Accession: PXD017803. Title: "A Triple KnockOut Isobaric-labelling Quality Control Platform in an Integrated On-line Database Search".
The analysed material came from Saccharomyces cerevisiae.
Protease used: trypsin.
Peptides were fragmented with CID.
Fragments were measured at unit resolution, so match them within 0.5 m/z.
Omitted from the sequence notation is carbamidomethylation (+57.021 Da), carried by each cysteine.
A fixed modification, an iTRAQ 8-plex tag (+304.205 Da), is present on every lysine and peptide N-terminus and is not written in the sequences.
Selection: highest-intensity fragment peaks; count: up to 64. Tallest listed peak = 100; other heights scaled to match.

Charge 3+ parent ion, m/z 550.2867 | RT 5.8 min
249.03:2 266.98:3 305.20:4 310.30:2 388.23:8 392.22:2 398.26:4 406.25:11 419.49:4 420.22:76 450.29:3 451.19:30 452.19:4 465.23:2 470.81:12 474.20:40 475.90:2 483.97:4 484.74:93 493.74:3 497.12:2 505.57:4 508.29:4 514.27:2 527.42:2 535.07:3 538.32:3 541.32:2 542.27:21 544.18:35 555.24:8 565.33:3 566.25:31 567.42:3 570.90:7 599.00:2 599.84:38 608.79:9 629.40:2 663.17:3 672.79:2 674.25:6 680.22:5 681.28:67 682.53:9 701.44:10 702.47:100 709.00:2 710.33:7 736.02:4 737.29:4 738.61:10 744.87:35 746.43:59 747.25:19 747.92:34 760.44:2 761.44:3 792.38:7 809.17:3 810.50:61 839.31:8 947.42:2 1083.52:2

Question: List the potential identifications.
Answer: SYFHEDDK
Estimated probability: 0.99

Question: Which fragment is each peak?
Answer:
y(1) +K: 451.19
y(2) +D: 566.25
y(3) +D: 681.28
y(4) +E: 810.50
y(5) +H: 947.42
y(5)++: 474.20
b(1) +S: 392.22
b(2) +Y: 555.24
b(4) +FH: 839.31
b(4)++: 420.22
b(5)++ +E: 484.74
b(6)++ +D: 542.27
b(7)++ +D: 599.84
a(3): 674.25
precursor-H2O+++: 544.18
y(1) iso1: 452.19
y(2) iso1: 567.42

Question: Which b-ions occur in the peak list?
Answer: b1, b2, b4, b5, b6 and b7.